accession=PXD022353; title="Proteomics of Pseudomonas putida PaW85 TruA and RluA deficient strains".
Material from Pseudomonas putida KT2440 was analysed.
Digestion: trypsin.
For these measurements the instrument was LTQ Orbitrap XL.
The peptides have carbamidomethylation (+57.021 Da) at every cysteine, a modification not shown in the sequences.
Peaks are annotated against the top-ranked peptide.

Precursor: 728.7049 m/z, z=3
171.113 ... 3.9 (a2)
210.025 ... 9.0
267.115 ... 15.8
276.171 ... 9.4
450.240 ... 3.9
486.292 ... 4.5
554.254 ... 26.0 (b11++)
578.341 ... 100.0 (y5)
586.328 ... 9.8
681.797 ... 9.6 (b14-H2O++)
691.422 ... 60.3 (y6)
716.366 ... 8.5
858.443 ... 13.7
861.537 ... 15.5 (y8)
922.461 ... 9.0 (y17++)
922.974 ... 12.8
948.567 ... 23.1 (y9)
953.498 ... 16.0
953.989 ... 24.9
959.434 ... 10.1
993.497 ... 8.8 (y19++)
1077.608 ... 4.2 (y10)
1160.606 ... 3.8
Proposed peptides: {"TPAAHEGLNTDESGLLGAFRK": 0.90}
Elemental formula: C94H150N28O32; Matched intensity: 65%; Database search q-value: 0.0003; Species: Pseudomonas putida; Order not shown by the fragments: T1-P2, H5-D11, G14-L15, G17-K21